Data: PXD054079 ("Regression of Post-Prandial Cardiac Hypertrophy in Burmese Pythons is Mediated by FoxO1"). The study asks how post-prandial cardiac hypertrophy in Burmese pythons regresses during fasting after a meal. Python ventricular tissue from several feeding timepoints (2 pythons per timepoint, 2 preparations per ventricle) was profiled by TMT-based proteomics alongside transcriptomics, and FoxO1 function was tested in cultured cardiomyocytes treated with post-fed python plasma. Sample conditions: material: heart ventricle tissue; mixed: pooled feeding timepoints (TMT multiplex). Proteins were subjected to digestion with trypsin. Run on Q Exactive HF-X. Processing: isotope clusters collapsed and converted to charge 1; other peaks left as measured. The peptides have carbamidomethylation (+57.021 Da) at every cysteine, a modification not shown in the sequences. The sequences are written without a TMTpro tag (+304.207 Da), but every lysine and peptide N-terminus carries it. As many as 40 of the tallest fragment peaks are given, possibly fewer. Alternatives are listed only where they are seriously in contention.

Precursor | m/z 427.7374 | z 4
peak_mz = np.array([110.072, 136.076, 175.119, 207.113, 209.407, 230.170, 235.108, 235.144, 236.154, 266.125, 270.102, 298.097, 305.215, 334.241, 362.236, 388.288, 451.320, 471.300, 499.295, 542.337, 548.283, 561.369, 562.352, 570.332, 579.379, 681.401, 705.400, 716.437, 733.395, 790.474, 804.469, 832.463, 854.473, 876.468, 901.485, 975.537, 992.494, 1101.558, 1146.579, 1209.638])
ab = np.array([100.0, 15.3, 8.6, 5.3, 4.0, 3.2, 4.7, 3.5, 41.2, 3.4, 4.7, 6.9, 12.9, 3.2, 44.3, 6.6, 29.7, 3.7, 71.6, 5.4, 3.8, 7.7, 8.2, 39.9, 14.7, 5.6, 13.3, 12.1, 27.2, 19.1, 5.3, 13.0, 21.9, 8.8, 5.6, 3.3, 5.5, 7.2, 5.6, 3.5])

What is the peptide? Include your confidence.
{"GHAYVCHQK": 0.99}

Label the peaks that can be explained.
Imm-H = 110.072, b(2) = 499.295, b(1) = 362.236, b(3) = 570.332, y(1) = 451.320, b(4) = 733.395, Imm-Y = 136.076, y(2) = 579.379, a(4) = 705.400, b(5) = 832.463, cleaved tag = 305.215, y(3) = 716.437, y(4) = 876.468, y(2)-NH3 = 562.352, y(2)-H2O = 561.369, CH internal = 298.097, b(6) = 992.494, a(3) = 542.337, AY-CO internal = 207.113, a(5) = 804.469, AY internal = 235.108, CH-CO internal = 270.102, a(2) = 471.300, y(7) = 1209.638, HQ internal = 266.125, y(5) = 975.537, a(1) = 334.241

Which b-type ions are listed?
b1, b2, b3, b4, b5 and b6.

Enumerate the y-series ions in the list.
y1, y2, y3, y4, y5 and y7.